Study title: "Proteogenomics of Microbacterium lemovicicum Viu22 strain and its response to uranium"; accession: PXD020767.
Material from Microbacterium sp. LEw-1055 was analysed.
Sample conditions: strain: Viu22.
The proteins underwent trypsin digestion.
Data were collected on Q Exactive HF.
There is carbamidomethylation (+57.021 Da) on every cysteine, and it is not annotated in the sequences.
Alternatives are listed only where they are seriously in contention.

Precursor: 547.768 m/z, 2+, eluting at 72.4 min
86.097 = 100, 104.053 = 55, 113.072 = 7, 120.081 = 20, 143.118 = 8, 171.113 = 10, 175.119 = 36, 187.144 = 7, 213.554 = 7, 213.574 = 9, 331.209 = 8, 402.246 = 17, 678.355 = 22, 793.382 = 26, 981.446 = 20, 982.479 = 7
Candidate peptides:
1. LGMDEFAGVR (99%)
Formula: C47H75N13O15S
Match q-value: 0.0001
Observed mass: 1093.521 Da
Labelled peaks: 175.119 -> y(1), 331.209 -> y(3), 402.246 -> y(4), 678.355 -> y(6), 793.382 -> y(7), 981.446 -> y(9), 171.113 -> b(2), 143.118 -> a(2), 86.097 -> immonium L/I, 104.053 -> immonium M, 120.081 -> immonium F